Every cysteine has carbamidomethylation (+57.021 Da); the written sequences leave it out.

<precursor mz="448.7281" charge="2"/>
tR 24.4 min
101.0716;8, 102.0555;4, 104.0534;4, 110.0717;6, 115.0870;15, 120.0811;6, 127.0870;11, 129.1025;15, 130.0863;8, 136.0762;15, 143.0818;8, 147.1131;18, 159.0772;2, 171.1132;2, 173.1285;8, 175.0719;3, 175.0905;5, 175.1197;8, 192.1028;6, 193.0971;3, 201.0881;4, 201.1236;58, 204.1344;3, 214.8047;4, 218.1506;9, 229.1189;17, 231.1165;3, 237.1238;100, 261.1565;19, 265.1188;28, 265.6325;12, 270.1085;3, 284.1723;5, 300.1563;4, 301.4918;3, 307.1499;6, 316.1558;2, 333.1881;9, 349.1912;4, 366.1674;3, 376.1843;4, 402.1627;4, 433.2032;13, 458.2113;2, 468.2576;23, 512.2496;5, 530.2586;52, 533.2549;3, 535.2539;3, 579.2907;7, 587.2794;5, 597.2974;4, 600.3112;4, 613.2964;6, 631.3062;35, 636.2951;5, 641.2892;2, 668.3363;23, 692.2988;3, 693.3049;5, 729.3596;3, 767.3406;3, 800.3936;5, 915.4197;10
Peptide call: DLAEPSHK
Confidence: 0.99
Modified residues: none; Formula: C38H61N11O14; Theoretical neutral mass: 895.4399 Da; Explained intensity: 28%; Bonds covered: 5 of 7; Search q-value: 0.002; Protein: Dihydrouridine synthase 2 (DUS2, A0A8V1A9P1); Location: 500-507
Peaks accounted for: y1 at 147.1131; y2 at 284.1723; y4 at 468.2576; y5 at 597.2974; y6 at 668.3363; b2 at 229.1189; b3 at 300.1563; y1-H2O at 129.1025; y1-NH3 at 130.0863; y5-H2O at 579.2907; a2 at 201.1236; immonium E at 102.0555; immonium H at 110.0717

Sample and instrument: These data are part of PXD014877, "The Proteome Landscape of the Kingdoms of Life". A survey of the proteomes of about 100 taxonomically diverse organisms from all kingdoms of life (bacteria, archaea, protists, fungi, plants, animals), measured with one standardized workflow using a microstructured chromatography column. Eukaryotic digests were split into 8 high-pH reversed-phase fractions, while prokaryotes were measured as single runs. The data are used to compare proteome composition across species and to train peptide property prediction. Recorded for this sample: organism: Gallus gallus; fraction: high-pH fraction 7. The protease here was trypsin. The mass spectrometer used was Q Exactive, with HCD as the fragmentation method.